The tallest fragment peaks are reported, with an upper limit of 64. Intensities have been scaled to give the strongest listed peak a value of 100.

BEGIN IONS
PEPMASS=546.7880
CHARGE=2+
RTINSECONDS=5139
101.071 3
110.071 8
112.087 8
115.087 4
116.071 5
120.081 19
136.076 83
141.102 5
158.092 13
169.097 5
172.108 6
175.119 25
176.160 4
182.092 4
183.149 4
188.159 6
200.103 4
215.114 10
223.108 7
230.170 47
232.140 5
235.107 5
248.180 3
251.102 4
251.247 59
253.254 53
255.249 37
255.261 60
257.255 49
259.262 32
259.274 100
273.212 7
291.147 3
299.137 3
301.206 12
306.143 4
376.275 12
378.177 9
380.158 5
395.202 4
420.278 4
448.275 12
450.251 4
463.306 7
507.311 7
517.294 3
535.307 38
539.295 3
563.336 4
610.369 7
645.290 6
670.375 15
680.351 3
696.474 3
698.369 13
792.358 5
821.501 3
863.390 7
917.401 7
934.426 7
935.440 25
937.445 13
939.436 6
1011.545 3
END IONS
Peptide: [TMT6plex]-AFSYYGR
How sure: 0.99
Monoisotopic mass: 1091.5603 Da
Intensity explained: 37%
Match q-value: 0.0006
Protein: Splicing factor, arginine/serine-rich 7 (MGAL_10B074313, A0A8B6DCD8)
Marked peaks: 175.119: y1, 232.140: y2, 395.202: y3, 645.290: y5, 792.358: y6, 301.206: b1, 448.275: b2, 535.307: b3, 698.369: b4, 158.092: y1-17, 215.114: y2-17, 378.177: y3-17, 517.294: b3-18, 680.351: b4-18, 273.212: a1, 420.278: a2, 507.311: a3, 670.375: a4, 112.087: Imm-R-17, 120.081: Imm-F, 136.076: Imm-Y, 230.170: cleaved tag

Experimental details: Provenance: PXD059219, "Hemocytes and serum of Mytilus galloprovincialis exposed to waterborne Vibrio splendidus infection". Sample: Mytilus galloprovincialis. The sample: run type: fraction series; material: hemocytes; tmt mix: 5 control and 5 Vibrio splendidus infected pools; fraction: high pH fraction 5. The peptides come from proteins digested with trypsin. The instrument used was LTQ Orbitrap Elite.